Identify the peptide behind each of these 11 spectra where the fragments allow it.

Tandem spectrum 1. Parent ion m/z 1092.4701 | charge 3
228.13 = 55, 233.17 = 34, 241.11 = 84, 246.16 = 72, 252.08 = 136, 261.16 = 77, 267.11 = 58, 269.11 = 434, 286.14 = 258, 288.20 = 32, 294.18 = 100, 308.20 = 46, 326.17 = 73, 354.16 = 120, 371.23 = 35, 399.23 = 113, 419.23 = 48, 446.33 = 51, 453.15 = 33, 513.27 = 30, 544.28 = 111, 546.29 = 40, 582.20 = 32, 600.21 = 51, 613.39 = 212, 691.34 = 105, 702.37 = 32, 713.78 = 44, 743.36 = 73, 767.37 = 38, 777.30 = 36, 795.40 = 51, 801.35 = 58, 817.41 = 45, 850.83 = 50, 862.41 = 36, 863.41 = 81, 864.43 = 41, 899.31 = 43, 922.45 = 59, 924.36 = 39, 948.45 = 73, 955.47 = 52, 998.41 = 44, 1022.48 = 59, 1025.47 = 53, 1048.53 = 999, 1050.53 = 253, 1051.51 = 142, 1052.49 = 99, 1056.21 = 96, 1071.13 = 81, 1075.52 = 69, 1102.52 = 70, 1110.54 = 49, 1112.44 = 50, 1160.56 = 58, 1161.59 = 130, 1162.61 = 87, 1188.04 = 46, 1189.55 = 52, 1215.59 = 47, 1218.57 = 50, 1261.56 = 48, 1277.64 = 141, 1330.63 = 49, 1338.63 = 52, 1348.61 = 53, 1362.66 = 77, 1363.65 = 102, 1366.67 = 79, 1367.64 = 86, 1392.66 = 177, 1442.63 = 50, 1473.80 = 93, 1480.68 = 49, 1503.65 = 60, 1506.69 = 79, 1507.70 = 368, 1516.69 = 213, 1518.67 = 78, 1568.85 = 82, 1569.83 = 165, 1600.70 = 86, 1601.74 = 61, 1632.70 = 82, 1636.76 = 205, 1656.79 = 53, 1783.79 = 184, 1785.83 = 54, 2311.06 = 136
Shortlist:
1. MHSEDSPDHHDHQFFFLDNM[+15.9949]VFSYFK as its M+2 isotope | probable
Formula: C149H197N37O44S2; Monoisotopic mass: 3272.3757 Da
Annotation: a2+ 241.11; b2+ 269.11; y2+ 294.18; y4+ 544.28; b5-H2O+ 582.20; b5+ 600.21; y5+ 691.34; b13++ 777.30; b14++ 850.83; b15++ 924.36; y9-CH4SO+ 1102.52; y18++ 1188.04; y18-CH4SO+ 2311.06

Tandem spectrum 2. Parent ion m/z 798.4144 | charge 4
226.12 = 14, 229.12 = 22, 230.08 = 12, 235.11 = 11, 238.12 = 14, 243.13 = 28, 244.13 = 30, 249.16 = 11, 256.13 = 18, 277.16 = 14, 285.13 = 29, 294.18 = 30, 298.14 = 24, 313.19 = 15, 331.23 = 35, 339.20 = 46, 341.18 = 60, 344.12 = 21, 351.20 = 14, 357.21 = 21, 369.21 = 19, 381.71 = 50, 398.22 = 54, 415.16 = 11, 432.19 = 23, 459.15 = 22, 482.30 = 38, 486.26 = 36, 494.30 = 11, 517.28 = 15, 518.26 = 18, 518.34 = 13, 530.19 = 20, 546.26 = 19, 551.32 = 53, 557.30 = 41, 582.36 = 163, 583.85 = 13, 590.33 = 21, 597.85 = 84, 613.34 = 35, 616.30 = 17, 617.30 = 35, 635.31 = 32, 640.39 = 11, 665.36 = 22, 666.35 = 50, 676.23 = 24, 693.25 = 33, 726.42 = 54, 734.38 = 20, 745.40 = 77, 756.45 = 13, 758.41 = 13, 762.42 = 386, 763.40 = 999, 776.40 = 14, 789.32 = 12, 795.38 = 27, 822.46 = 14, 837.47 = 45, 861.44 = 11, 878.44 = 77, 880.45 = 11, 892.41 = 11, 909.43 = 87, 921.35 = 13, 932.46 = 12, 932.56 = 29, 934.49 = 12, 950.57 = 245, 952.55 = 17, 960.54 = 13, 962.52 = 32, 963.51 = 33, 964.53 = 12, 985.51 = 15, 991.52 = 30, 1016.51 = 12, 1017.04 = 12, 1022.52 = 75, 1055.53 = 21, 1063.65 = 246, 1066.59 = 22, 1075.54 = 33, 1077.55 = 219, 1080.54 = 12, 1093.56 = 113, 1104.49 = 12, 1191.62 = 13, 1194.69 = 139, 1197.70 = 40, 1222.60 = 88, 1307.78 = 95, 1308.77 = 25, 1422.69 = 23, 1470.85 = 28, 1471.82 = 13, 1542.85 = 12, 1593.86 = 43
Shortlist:
1. KLPSGVPASLLMLYADNN[+0.9840]DIDSIPNGYLAK | uncertain
2. KLPSGVPASLLMLYADN[+0.9840]NDIDSIPNGYLAK | outside chance
3. KLPSGVPASLLMLYADNNDIDSIPNGYLAK as its M+1 isotope | outside chance
A deamidated peptide is hard to tell from a heavier isotope of the unmodified one.
Annotation (first sequence): internal-SGV-H2O 226.12; internal-PAS-H2O 238.12; internal-SGV 244.13; internal-PAS 256.13; y3+ 331.23; internal-PSGV 341.18; internal-PASL 369.21; y7++ 381.71; internal-PNGY 432.19; internal-PASLL 482.30; y4+ 494.30; y5+ 551.32; b6+ 582.36; b12++ 597.85; internal-PASLLM 613.34; y6+ 665.36; y7-NH3+ 745.40; y7+ 762.42; b9+ 837.47; b10-H2O+ 932.56; b18-H2O++ 934.49; b10+ 950.57; y9+ 962.52; b11+ 1063.65; y10+ 1077.55; b12+ 1194.69; b13+ 1307.78; b14+ 1470.85

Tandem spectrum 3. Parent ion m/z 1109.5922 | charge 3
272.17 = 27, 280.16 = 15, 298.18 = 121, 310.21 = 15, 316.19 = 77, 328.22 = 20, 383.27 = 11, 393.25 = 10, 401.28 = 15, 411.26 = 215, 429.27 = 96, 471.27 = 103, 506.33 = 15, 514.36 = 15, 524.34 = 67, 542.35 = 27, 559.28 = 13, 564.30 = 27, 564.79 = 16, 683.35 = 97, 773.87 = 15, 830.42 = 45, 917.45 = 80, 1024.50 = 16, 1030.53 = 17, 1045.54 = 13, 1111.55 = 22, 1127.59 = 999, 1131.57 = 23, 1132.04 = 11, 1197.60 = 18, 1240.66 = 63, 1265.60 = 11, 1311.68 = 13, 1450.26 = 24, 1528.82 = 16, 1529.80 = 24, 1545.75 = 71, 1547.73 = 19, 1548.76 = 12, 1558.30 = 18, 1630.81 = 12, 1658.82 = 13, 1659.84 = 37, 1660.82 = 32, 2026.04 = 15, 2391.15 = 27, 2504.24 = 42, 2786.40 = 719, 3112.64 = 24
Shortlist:
1. TITILPALIQSEPEPIYNAIPLSFPDAQPR plus a sodium ion in place of a proton (+21.982 Da), site not determined | probable
Annotation: y2+ 272.17; b3-H2O+ 298.18; internal-ITI-H2O 310.21; b3+ 316.19; internal-ITI 328.22; a4+ 401.28; b4-H2O+ 411.26; b4+ 429.27; y4+ 471.27; a5+ 514.36; b5-H2O+ 524.34; b5+ 542.35; internal-PIYNA 559.28; y10++ 564.30; y6+ 683.35; y7+ 830.42; y8+ 917.45; y9+ 1030.53; y10+ 1127.59; y20++ 1132.04; y11+ 1240.66; b14+ 1528.82; y21+ 2391.15; y22+ 2504.24; y28+ 3112.64

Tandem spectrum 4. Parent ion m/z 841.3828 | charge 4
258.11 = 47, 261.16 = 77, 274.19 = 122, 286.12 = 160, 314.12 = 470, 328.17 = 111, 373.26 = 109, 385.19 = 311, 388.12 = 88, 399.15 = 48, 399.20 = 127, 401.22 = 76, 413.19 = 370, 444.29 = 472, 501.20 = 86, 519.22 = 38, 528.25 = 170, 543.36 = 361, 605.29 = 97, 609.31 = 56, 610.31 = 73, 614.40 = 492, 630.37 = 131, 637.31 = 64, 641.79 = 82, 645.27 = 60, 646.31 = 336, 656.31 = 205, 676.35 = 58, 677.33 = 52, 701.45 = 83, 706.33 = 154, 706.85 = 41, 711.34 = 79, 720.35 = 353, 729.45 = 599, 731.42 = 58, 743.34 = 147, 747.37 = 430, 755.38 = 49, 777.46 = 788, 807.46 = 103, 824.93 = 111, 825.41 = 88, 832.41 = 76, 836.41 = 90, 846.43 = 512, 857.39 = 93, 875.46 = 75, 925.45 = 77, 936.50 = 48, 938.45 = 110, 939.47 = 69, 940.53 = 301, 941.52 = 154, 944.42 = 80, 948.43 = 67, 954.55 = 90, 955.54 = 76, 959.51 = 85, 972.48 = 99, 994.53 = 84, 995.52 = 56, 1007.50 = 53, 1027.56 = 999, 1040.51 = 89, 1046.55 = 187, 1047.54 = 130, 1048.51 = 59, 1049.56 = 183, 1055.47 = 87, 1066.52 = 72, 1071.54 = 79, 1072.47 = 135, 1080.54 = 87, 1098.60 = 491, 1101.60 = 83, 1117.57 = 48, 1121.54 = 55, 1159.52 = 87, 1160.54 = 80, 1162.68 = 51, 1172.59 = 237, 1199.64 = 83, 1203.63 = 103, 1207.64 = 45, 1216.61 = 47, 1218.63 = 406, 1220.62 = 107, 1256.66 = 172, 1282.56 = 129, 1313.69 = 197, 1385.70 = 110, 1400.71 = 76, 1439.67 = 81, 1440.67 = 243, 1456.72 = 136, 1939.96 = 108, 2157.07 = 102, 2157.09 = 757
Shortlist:
1. C[+39.9949]GLVPVMAEQSNSQSC[+57.0215]SSGSGGTASYYAVAVVR | favoured
Annotation: y2+ 274.19; a3+ 286.12; b3+ 314.12; internal-PVM 328.17; y3+ 373.26; a4+ 385.19; internal-PVMA 399.20; b4+ 413.19; y4+ 444.29; internal-PVMAE 528.25; y5+ 543.36; b6+ 609.31; y6+ 614.40; internal-PVMAEQ 656.31; y7+ 777.46; y8+ 940.53; y9+ 1027.56; y10+ 1098.60; y11+ 1199.64; y12+ 1256.66; y13+ 1313.69; y14+ 1400.71

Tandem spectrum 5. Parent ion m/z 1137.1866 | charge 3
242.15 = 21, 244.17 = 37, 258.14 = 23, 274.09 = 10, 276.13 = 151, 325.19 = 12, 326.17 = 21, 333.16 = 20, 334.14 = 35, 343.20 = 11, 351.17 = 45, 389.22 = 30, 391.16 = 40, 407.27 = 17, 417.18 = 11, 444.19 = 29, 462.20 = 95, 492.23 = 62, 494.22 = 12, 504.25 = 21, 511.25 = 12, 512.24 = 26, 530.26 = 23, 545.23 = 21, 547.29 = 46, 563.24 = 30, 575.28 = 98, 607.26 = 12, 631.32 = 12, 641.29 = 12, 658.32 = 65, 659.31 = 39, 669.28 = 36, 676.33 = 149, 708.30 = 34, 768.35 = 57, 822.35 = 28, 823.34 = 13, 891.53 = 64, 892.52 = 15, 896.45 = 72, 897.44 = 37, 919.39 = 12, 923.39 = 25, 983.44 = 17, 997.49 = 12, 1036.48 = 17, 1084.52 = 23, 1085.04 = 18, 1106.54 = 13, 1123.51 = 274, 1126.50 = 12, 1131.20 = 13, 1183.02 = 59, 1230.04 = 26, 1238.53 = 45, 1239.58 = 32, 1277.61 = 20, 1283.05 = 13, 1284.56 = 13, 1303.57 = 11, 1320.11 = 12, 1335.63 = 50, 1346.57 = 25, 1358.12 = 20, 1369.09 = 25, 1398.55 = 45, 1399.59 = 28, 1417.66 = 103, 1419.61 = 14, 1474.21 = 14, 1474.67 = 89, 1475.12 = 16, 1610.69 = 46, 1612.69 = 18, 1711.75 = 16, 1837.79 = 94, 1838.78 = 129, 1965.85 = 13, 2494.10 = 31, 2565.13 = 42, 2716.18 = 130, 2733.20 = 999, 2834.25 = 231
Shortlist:
1. ADFQLTPAAEGGGEVKPLNDC[+57.0215]N[+0.9840]SLTNTDTDEK as its M+1 isotope | probable
2. ADFQLTPAAEGGGEVKPLN[+0.9840]DC[+57.0215]NSLTNTDTDEK as its M+1 isotope | outside chance
Formula: C141H222N38O58S; Monoisotopic mass: 3407.5311 Da
Annotation (first sequence): internal-QL 242.15; y2-H2O+ 258.14; internal-FQ 276.13; internal-PLN 325.19; b3+ 334.14; internal-QLT 343.20; internal-FQL 389.22; internal-DFQ 391.16; b4-H2O+ 444.19; b4+ 462.20; y4+ 492.23; a5+ 547.29; b5+ 575.28; y5+ 607.26; b6-H2O+ 658.32; b6-NH3+ 659.31; b6+ 676.33; y6+ 708.30; y7+ 822.35; b9-H2O+ 897.44; y16++ 919.39; y8+ 923.39; y17++ 983.44; b20-NH3++ 997.49; y9+ 1036.48; y10+ 1123.51; y22++ 1183.02; y11+ 1238.53; y24++ 1283.05; y26-H2O++ 1358.12; y12+ 1398.55; y27++ 1417.66; y28++ 1474.21; y16+ 1837.79; y17+ 1965.85; y23+ 2494.10; y24+ 2565.13; y26-NH3+ 2716.18; y26+ 2733.20; y27+ 2834.25

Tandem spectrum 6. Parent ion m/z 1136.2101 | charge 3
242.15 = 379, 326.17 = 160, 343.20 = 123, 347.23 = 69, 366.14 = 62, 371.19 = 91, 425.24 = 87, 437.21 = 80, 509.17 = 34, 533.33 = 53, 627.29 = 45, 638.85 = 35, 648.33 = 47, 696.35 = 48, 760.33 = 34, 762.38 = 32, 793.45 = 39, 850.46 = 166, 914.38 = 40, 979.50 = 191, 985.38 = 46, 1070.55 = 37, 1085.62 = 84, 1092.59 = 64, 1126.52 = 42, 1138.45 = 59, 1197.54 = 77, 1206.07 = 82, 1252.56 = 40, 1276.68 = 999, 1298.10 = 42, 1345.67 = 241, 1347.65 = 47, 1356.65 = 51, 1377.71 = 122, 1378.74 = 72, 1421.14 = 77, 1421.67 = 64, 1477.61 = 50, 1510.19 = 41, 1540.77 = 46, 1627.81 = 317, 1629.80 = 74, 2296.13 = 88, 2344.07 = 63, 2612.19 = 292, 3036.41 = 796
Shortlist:
1. GLAEPVEVSDN[+0.9840]GDGTHTVSYTPSIEGPYSVSIK | probable
Formula: C148H228N36O56; Monoisotopic mass: 3405.6100 Da
Annotation: b3+ 242.15; internal-EPV 326.17; a4+ 343.20; y3+ 347.23; b4+ 371.19; internal-PVEV 425.24; y5+ 533.33; internal-PVEVSD 627.29; y12++ 638.85; b7+ 696.35; y14-NH3++ 762.38; y7+ 793.45; y8+ 850.46; y9+ 979.50; y10+ 1092.59; b24-NH3++ 1206.07; y12+ 1276.68; y25-NH3++ 1298.10; y26-NH3++ 1347.65; y13+ 1377.71; y29-NH3++ 1510.19; y14+ 1540.77; y15+ 1627.81; y25+ 2612.19; y29+ 3036.41

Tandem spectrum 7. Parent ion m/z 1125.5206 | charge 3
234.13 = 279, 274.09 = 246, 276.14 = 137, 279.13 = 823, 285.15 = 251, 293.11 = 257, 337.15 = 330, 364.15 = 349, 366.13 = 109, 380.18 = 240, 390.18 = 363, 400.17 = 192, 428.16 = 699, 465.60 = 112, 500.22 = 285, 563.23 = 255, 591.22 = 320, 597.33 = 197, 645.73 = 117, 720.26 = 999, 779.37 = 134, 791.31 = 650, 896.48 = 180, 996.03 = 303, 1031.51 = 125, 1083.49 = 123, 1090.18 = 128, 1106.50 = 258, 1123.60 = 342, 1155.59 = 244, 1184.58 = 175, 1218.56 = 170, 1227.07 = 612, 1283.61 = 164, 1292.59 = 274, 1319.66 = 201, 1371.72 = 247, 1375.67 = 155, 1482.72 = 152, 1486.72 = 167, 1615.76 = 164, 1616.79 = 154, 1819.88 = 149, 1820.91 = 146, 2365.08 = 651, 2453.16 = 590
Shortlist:
1. LNGC[+57.0215]YEALSGGTTTEGFEDFTGGIAEVHELAK as its M+1 isotope | uncertain
2. LN[+0.9840]GC[+57.0215]YEALSGGTTTEGFEDFTGGIAEVHELAK | outside chance
A deamidated peptide is hard to tell from a heavier isotope of the unmodified one.
Annotation (first sequence): b3+ 285.15; internal-YE 293.11; internal-YEA 364.15; b4-NH3+ 428.16; b5-NH3+ 591.22; y5+ 597.33; b6-NH3+ 720.26; b7-NH3+ 791.31; y8+ 896.48; y11+ 1123.60; y24-NH3++ 1218.56; y24++ 1227.07; y25++ 1283.61; y13+ 1371.72; y17+ 1819.88

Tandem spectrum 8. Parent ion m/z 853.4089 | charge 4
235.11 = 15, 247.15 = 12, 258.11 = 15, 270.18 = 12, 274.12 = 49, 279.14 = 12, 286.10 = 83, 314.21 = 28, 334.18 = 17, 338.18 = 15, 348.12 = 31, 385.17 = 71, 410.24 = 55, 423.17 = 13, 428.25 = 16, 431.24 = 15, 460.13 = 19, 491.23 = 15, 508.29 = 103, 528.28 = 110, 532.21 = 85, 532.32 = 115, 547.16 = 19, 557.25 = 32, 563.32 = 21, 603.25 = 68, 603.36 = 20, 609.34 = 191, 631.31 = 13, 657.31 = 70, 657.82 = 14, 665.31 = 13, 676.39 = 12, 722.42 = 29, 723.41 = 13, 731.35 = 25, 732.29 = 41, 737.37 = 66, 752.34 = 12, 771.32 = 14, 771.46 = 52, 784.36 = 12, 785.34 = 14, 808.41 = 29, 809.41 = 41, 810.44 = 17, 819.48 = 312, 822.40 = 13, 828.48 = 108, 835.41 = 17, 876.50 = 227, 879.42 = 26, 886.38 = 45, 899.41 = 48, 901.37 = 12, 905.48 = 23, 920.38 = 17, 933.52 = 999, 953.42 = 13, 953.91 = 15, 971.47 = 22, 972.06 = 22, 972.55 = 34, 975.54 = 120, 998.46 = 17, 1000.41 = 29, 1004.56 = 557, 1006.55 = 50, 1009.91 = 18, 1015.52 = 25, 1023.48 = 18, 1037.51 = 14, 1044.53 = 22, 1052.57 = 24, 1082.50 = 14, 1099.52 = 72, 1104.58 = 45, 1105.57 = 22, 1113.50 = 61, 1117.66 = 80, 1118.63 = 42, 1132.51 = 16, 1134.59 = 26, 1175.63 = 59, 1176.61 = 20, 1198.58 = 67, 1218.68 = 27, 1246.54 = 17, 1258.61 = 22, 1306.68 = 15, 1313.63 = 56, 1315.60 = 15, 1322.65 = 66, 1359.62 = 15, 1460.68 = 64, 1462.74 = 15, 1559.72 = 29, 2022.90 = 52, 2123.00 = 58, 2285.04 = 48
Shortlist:
1. SILNN[+0.9840]GHSFQVDFVDDDNSSTLAGGPITGIYR | probable
Formula: C148H224N40O53; Monoisotopic mass: 3409.6062 Da
Annotation: internal-SF 235.11; internal-FV 247.15; b3+ 314.21; internal-GIY 334.18; y2+ 338.18; y7++ 410.24; b4+ 428.25; y4+ 508.29; y5+ 609.34; b12++ 657.31; y6+ 722.42; b7+ 737.37; y7+ 819.48; y8+ 876.50; y9+ 933.52; b9+ 971.47; y10+ 1004.56; b10-NH3+ 1082.50; b10+ 1099.52; y11+ 1117.66; b11+ 1198.58; y12+ 1218.68; b12+ 1313.63; b13+ 1460.68; b14+ 1559.72

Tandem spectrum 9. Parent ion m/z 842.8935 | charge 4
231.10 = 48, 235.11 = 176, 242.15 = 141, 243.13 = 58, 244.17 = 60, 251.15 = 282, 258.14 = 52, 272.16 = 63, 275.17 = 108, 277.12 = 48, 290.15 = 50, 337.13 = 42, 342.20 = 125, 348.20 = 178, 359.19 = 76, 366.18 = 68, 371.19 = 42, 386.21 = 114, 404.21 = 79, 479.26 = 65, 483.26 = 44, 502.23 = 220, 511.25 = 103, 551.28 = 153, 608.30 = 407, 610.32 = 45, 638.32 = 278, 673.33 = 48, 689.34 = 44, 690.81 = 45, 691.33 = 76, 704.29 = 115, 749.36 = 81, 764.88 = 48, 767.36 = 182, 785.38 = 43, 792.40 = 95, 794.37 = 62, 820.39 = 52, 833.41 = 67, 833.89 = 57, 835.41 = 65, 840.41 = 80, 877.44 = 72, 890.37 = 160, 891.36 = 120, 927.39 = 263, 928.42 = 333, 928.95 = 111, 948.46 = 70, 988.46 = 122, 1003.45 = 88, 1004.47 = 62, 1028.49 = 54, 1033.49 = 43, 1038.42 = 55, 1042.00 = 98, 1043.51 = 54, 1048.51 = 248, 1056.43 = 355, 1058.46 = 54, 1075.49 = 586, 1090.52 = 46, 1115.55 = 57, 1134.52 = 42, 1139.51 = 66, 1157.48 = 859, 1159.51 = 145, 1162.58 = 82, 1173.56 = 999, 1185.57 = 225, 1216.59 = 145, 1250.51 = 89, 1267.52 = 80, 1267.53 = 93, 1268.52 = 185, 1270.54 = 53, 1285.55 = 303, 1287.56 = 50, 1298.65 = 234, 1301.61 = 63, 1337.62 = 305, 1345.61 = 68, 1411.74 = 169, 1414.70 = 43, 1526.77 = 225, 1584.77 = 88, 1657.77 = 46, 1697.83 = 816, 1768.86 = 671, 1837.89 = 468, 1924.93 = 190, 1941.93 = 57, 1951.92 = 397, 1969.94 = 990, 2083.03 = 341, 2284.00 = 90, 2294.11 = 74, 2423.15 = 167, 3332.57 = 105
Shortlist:
1. HIDIEPQNTHILDGNASNLQTEC[+57.0215]ESFEQK as its M+1 isotope | secure
Formula: C141H219N41O53S; Monoisotopic mass: 3366.5423 Da
Annotation: internal-TE 231.10; internal-SF 235.11; internal-LQ 242.15; internal-IE 243.13; b2+ 251.15; y2-NH3+ 258.14; y2+ 275.17; internal-FE 277.12; internal-IDI 342.20; b3+ 366.18; y3-H2O+ 386.21; y3+ 404.21; b4+ 479.26; y4+ 551.28; b5+ 608.30; y5+ 638.32; y11-H2O++ 690.81; y6+ 767.36; b14++ 792.40; b7+ 833.41; b15-H2O++ 840.41; y7+ 927.39; y8-H2O+ 1038.42; b9+ 1048.51; y8+ 1056.43; y9+ 1157.48; b10+ 1185.57; y10-H2O+ 1267.52; y10-NH3+ 1268.52; y10+ 1285.55; b11+ 1298.65; b12+ 1411.74; b13+ 1526.77; b15+ 1697.83; b16+ 1768.86; b17-H2O+ 1837.89; b18-H2O+ 1951.92; b18+ 1969.94; b19+ 2083.03; b21-H2O+ 2294.11; b22-H2O+ 2423.15

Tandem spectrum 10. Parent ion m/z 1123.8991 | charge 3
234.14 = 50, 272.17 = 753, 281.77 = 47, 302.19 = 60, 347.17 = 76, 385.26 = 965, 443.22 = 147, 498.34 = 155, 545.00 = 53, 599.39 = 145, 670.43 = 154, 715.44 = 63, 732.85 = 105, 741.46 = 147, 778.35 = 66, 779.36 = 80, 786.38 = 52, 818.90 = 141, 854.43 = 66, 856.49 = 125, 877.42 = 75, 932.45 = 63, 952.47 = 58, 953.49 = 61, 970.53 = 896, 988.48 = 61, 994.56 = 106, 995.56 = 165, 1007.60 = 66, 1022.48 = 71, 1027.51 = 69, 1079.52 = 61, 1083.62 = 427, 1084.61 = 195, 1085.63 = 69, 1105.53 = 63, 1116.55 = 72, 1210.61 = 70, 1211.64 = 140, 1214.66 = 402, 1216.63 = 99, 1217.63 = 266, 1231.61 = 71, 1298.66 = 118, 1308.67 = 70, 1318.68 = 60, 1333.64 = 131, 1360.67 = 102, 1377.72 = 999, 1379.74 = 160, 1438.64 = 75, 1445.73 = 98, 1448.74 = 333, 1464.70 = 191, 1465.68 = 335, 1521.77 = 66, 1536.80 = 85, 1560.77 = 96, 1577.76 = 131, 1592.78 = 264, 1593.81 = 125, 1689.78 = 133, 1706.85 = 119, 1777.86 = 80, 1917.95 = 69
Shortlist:
1. AFQLDFYHTPLMIGAAGSAYMINDAATILPR as its M+1 isotope | secure
Formula: C154H234N38O43S2; Monoisotopic mass: 3367.6733 Da
Annotation: y2+ 272.17; b3+ 347.17; y3+ 385.26; y4+ 498.34; y5+ 599.39; y6+ 670.43; b12++ 732.85; y7+ 741.46; y8+ 856.49; b18-NH3++ 952.47; y9-NH3+ 953.49; y9+ 970.53; b8+ 1022.48; y10+ 1083.62; b9-H2O+ 1105.53; y11+ 1214.66; b11+ 1333.64; y12-NH3+ 1360.67; y12+ 1377.72; y13+ 1448.74; b12+ 1464.70; b13-NH3+ 1560.77; b13+ 1577.76; y15+ 1592.78

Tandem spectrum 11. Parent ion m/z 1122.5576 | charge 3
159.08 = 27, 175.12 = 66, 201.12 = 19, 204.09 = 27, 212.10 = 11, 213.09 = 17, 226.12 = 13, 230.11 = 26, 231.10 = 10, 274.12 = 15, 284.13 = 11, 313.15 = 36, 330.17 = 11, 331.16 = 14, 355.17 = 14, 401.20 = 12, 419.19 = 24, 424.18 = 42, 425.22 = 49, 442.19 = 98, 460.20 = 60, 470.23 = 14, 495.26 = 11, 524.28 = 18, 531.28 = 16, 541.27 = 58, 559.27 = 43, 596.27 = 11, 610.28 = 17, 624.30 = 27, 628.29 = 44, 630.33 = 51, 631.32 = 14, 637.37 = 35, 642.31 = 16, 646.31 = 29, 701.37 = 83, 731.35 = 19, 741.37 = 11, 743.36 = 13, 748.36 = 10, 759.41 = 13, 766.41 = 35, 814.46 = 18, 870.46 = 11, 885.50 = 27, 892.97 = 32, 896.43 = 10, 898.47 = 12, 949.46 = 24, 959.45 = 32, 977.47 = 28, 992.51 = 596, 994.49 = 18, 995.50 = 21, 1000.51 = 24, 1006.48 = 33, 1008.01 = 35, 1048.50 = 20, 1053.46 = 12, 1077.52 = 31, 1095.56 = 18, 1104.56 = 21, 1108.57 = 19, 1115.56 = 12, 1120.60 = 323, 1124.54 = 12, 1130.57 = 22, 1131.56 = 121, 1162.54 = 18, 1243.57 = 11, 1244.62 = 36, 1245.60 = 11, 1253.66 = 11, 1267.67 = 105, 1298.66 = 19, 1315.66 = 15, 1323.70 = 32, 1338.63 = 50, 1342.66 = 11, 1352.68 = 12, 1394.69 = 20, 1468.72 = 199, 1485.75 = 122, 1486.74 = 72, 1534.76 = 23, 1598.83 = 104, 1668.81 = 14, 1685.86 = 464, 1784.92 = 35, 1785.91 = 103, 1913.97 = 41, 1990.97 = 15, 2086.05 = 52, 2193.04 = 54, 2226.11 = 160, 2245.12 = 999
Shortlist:
1. ATIIHAQYNTPISM[+15.9949]YSQDAIMDAIAGQAQAR | probable
Formula: C144H229N41O48S2; Monoisotopic mass: 3364.6180 Da
Annotation: y1+ 175.12; y6+ 630.33; y7+ 701.37; y8+ 814.46; y9+ 885.50; y17-NH3++ 896.43; b8+ 898.47; b17-H2O++ 959.45; b9-H2O+ 994.49; b9-NH3+ 995.50; y10+ 1000.51; b10-H2O+ 1095.56; y11+ 1131.56; y12+ 1244.62; y13-NH3+ 1298.66; y13+ 1315.66; b12+ 1323.70

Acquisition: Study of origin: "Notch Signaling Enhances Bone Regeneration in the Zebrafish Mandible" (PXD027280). The biological material was derived from Danio rerio. Homogenized mandible tissue protein (200 µg) digested by FASP with LysC and trypsin, C18 desalted; nanoUPLC 180 min reversed-phase gradient on Q Exactive HF, positive ESI, Top15 data-dependent HCD. Digestion was done with trypsin. Run on Q Exactive HF. Fragments with a clear isotope pattern were recalculated as singly charged ions.